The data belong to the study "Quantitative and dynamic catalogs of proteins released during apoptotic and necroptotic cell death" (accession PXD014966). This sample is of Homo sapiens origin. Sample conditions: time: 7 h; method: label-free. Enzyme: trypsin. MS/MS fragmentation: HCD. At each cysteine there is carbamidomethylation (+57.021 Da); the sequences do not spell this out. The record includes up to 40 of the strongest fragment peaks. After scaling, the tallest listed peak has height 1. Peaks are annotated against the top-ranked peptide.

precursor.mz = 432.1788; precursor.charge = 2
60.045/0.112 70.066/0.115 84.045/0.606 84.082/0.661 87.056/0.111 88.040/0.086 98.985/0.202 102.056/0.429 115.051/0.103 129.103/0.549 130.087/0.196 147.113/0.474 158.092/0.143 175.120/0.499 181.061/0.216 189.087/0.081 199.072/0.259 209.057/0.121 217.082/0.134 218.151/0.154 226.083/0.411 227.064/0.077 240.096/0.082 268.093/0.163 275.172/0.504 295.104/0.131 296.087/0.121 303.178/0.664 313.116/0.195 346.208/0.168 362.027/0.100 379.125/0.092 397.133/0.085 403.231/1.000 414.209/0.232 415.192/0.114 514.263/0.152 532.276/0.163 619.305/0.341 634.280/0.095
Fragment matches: 60.045 imm(S), 84.045 imm(E-H2O), 87.056 a2, 88.040 imm(D), 102.056 imm(E), 115.051 b2, 158.092 y1-NH3, 175.120 y1, 634.280 y6
Top candidate: GGDGGESER
Probability correct: 0.90
Chemical formula: C31H50N12O17 | Calculated monoisotopic mass: 862.3417 Da | Mass error: +1.6 ppm | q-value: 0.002 | From protein: Transcription elongation regulator 1 (TCERG1, O14776) | Residues: 5-13 | Observed mass: 862.343 Da
Looks chimeric with: ENSEGAGAK (2+, m/z 431.70): 147.113 y1, 218.151 y2, 275.172 y3, 346.208 y4, 403.231 y5, 532.276 y6, 619.305 y7